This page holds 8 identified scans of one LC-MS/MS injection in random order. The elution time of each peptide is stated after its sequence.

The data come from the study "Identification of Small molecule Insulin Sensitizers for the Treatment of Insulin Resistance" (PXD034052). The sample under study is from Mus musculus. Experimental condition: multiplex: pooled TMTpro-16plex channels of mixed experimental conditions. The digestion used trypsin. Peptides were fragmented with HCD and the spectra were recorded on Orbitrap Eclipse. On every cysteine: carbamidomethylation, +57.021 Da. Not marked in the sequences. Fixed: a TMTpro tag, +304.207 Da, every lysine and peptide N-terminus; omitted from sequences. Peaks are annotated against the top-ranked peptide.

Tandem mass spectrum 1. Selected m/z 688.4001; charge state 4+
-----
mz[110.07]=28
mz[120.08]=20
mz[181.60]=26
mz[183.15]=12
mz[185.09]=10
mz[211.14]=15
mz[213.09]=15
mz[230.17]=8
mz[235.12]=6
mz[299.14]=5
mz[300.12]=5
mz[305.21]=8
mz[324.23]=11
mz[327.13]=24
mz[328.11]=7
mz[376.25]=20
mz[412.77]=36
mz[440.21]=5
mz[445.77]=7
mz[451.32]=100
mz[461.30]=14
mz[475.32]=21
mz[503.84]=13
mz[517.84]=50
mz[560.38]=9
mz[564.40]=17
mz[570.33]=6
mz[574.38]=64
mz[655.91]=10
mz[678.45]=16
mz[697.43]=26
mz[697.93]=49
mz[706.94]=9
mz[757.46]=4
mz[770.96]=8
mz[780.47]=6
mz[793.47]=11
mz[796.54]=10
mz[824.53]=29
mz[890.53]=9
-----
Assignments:
* 451.32 = y1
* 564.40 = y2
* 678.45 = y3
* 793.47 = y4
* 890.53 = y5
* 445.77 = y5^2
* 376.25 = b1
* 475.32 = b2
* 574.38 = b3
* 824.53 = b5
* 412.77 = b5^2
* 461.30 = b6^2
* 517.84 = b7^2
* 655.91 = b9^2
* 697.43 = b10-H2O^2
* 770.96 = b11-H2O^2
* 796.54 = a5
* 183.15 = internal-PL-CO
* 185.09 = internal-SP
* 211.14 = internal-PL
* 213.09 = internal-PD
* 235.12 = internal-HP
* 300.12 = internal-SPD
* 324.23 = internal-PLL
* 327.13 = internal-PDN
* 440.21 = internal-PDNI
* 110.07 = imm(H)
* 120.08 = imm(F)
* 305.21 = cleaved tag
Interpretation: AVVLHPLLYTFASGSPDNIK
ID confidence: secure
tR = 71.4 min

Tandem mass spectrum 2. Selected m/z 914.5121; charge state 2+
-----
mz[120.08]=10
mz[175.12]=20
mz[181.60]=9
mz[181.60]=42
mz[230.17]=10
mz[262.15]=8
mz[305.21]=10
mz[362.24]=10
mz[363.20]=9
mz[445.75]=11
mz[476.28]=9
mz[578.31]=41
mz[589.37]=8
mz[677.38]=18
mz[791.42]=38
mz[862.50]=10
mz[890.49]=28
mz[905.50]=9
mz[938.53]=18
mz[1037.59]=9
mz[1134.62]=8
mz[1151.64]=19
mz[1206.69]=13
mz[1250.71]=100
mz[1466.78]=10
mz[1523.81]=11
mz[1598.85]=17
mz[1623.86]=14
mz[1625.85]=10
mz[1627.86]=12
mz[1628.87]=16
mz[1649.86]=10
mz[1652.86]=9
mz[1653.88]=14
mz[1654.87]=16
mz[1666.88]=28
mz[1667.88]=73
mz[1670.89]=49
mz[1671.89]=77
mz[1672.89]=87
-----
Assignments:
* 175.12 = y1
* 262.15 = y2
* 363.20 = y3
* 476.28 = y4
* 589.37 = y5
* 938.53 = y8
* 1037.59 = y9
* 1151.64 = y10
* 1250.71 = y11
* 1466.78 = y13
* 362.24 = b1
* 578.31 = b3
* 677.38 = b4
* 791.42 = b5
* 890.49 = b6
* 1134.62 = y10-NH3
* 862.50 = a6
* 905.50 = parent-H2O^2
* 120.08 = imm(F)
* 305.21 = cleaved tag
Interpretation: GTDVNVFTTILTSR
ID confidence: secure
tR = 65.9 min

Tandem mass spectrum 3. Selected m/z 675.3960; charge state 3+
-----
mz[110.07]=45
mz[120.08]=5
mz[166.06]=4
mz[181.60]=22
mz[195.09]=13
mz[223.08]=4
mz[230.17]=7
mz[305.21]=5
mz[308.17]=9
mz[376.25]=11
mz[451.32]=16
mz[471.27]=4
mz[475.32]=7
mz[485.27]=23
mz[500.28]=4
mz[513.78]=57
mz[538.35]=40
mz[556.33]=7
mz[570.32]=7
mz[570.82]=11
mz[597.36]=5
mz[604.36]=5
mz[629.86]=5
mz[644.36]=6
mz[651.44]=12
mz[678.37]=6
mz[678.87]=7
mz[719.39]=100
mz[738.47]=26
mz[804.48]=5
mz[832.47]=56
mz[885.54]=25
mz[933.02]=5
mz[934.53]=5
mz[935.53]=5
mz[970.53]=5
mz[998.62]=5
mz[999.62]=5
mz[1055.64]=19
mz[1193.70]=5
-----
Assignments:
* 451.32 = y1
* 538.35 = y2
* 651.44 = y3
* 738.47 = y4
* 885.54 = y5
* 998.62 = y6
* 1055.64 = y7
* 376.25 = b1
* 475.32 = b2
* 604.36 = b3
* 719.39 = b4
* 832.47 = b5
* 485.27 = b6^2
* 513.78 = b7^2
* 570.32 = b8^2
* 678.37 = b10-H2O^2
* 804.48 = a5
* 195.09 = internal-HG
* 308.17 = internal-IHG
* 110.07 = imm(H)
* 120.08 = imm(F)
* 305.21 = cleaved tag
* 678.87 = b10-H2O^2 isotope
* 999.62 = y6 isotope
Interpretation: AVEDIHGLFSLSK
ID confidence: secure
tR = 56.6 min

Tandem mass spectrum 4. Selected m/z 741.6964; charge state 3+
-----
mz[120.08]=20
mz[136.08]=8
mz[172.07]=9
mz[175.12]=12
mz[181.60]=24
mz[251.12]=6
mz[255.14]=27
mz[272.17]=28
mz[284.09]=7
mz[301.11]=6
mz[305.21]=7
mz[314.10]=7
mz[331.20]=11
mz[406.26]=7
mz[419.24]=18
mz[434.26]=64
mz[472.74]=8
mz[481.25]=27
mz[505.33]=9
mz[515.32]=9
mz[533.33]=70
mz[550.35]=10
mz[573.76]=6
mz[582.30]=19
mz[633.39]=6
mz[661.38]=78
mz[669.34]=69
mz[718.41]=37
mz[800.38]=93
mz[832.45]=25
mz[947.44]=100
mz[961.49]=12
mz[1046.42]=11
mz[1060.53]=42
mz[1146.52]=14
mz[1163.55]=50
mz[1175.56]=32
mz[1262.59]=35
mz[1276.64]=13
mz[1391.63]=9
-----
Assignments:
* 175.12 = y1
* 272.17 = y2
* 419.24 = y3
* 582.30 = y4
* 669.34 = y5
* 800.38 = y6
* 947.44 = y7
* 1060.53 = y8
* 1175.56 = y9
* 1262.59 = y10
* 1391.63 = y11
* 434.26 = b1
* 533.33 = b2
* 661.38 = b3
* 718.41 = b4
* 832.45 = b5
* 961.49 = b6
* 1163.55 = b8
* 1276.64 = b9
* 255.14 = y2-NH3
* 515.32 = b2-H2O
* 1146.52 = b8-NH3
* 406.26 = a1
* 505.33 = a2
* 633.39 = a3
* 172.07 = internal-GN
* 301.11 = internal-GNE
* 120.08 = imm(F)
* 136.08 = imm(Y)
* 305.21 = cleaved tag
Interpretation: EVQGNESDLFMSYFPR
ID confidence: secure
tR = 61.4 min

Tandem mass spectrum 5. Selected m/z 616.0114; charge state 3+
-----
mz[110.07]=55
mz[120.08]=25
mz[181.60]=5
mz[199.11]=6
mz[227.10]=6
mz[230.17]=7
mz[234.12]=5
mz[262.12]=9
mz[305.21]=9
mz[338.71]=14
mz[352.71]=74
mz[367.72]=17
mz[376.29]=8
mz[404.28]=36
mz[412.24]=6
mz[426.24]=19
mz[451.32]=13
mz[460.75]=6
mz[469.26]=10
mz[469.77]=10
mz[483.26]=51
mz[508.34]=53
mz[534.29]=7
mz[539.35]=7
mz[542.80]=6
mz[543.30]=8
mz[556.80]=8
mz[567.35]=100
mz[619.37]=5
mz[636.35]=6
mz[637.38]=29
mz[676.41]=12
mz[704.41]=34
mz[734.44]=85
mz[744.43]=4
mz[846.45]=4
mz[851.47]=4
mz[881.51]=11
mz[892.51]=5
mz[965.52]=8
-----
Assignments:
* 451.32 = y1
* 508.34 = y2
* 637.38 = y3
* 734.44 = y4
* 367.72 = y4^2
* 881.51 = y5
* 404.28 = b1
* 567.35 = b2
* 704.41 = b3
* 352.71 = b3^2
* 851.47 = b4
* 426.24 = b4^2
* 965.52 = b5
* 483.26 = b5^2
* 556.80 = b6^2
* 619.37 = y3-H2O
* 376.29 = a1
* 539.35 = a2
* 676.41 = a3
* 199.11 = internal-PE-CO
* 227.10 = internal-PE
* 234.12 = internal-FN-CO
* 262.12 = internal-FN
* 110.07 = imm(H)
* 120.08 = imm(F)
* 305.21 = cleaved tag
Interpretation: VYHFNFPEGK
ID confidence: secure
tR = 35.4 min

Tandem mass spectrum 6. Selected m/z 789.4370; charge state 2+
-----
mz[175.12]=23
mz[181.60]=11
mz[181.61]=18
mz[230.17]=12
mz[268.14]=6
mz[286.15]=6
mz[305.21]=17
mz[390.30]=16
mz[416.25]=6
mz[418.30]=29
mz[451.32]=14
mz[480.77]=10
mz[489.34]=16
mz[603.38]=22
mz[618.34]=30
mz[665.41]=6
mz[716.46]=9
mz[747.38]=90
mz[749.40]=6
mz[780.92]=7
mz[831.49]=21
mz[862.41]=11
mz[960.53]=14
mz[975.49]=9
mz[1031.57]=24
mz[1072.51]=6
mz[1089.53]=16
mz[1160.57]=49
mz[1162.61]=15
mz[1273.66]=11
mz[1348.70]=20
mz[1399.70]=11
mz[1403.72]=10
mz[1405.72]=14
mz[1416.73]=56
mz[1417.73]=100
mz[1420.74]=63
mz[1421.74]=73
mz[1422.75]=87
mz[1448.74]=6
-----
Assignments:
* 175.12 = y1
* 618.34 = y5
* 747.38 = y6
* 862.41 = y7
* 975.49 = y8
* 1089.53 = y9
* 1160.57 = y10
* 418.30 = b1
* 489.34 = b2
* 603.38 = b3
* 716.46 = b4
* 831.49 = b5
* 960.53 = b6
* 1031.57 = b7
* 1162.61 = b8
* 286.15 = y2-NH3
* 1072.51 = y9-NH3
* 390.30 = a1
* 780.92 = parent-NH3^2
* 305.21 = cleaved tag
Interpretation: LANIDEAMLQR
ID confidence: secure
tR = 39.8 min

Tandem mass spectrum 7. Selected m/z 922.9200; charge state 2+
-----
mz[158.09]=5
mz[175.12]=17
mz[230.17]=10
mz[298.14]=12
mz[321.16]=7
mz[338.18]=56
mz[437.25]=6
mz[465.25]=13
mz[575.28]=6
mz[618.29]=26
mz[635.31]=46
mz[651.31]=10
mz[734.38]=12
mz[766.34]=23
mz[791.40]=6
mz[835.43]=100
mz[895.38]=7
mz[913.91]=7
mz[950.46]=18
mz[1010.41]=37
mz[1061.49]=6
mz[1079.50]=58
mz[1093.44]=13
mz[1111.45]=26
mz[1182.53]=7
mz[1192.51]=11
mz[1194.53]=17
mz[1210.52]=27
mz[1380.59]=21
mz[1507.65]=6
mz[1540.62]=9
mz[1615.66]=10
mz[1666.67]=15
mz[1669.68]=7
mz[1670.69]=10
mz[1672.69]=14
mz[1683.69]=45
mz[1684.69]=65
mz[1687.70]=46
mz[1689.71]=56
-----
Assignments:
* 175.12 = y1
* 338.18 = y2
* 635.31 = y5
* 734.38 = y6
* 835.43 = y7
* 950.46 = y8
* 1079.50 = y9
* 1194.53 = y10
* 1380.59 = y12
* 465.25 = b1
* 651.31 = b3
* 766.34 = b4
* 895.38 = b5
* 1010.41 = b6
* 1111.45 = b7
* 1210.52 = b8
* 1507.65 = b11
* 158.09 = y1-NH3
* 321.16 = y2-NH3
* 618.29 = y5-NH3
* 1061.49 = y9-H2O
* 1093.44 = b7-H2O
* 1192.51 = b8-H2O
* 437.25 = a1
* 1182.53 = a8
* 913.91 = parent-H2O^2
* 298.14 = internal-PAE
Interpretation: CGEDEDTVPAEYR
ID confidence: secure
tR = 8.0 min

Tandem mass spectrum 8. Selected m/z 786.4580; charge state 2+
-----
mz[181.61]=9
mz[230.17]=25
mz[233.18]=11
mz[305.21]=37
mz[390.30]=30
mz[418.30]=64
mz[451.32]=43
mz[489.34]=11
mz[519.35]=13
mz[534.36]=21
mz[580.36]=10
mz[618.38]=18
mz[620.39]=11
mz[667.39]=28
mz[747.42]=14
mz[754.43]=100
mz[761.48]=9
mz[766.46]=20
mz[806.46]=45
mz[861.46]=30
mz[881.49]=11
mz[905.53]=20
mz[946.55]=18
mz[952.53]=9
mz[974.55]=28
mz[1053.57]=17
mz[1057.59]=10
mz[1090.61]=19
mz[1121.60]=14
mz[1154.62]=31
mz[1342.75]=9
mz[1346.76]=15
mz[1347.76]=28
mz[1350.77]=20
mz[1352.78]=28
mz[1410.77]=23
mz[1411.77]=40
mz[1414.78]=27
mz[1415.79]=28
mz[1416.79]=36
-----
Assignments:
* 451.32 = y1
* 580.36 = y2
* 667.39 = y3
* 766.46 = y4
* 881.49 = y5
* 952.53 = y6
* 1053.57 = y7
* 1154.62 = y8
* 418.30 = b1
* 519.35 = b2
* 620.39 = b3
* 806.46 = b5
* 905.53 = b6
* 1121.60 = b8
* 974.55 = b7-H2O
* 390.30 = a1
* 305.21 = cleaved tag
Interpretation: ITTADVSEK
ID confidence: secure
tR = 16.7 min